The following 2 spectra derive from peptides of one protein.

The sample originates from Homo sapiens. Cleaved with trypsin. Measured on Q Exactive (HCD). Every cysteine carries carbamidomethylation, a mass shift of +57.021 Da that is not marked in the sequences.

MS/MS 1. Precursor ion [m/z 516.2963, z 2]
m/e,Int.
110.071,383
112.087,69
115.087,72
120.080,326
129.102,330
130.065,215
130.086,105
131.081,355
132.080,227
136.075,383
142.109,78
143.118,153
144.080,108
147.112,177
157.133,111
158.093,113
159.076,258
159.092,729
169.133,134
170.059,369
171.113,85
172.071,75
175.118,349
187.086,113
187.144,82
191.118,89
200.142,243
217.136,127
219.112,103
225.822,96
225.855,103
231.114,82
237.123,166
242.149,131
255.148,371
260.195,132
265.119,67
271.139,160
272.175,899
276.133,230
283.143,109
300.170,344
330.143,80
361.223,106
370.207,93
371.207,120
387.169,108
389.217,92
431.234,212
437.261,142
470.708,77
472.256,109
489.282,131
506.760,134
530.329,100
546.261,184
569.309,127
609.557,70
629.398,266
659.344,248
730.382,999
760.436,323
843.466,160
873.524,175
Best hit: SALMVNGVLK (confidence 0.99)
Peak identities:
- 131.081: a2
- 129.102: y1-H2O
- 760.436: y7
- 629.398: y6
- 159.076: b2
- 147.112: y1
- 873.524: y8
- 437.261: y8 2+
- 260.195: y2
- 130.086: y1-NH3
- 530.329: y5

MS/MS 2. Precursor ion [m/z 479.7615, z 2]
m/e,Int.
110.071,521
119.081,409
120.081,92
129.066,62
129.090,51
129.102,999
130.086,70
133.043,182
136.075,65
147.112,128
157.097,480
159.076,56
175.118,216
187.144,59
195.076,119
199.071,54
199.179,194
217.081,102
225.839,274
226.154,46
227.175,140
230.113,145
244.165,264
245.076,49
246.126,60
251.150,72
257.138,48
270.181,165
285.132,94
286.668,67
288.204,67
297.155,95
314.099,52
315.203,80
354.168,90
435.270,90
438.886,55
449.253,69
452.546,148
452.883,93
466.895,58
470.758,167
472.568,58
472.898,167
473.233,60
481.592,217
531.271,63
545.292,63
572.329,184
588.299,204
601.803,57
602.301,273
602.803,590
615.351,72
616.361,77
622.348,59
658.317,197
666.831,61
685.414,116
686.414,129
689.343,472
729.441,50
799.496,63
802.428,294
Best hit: (carb)-ILTGTDAPK (confidence 0.90)
Peak identities:
- 129.102: a1
- 157.097: b1
- 689.343: y7
- 802.428: y8
- 244.165: y2
- 588.299: y6
- 470.758: precursor-H2O 2+
- 270.181: b2
- 147.112: y1
- 315.203: y3
- 130.086: y1-NH3
- 531.271: y5
- 257.138: y5-H2O 2+
- 226.154: y2-H2O

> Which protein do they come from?
SWI/SNF-related matrix-associated actin-dependent regulator of chromatin subfamily A member 4 (SMARCA4, P51532).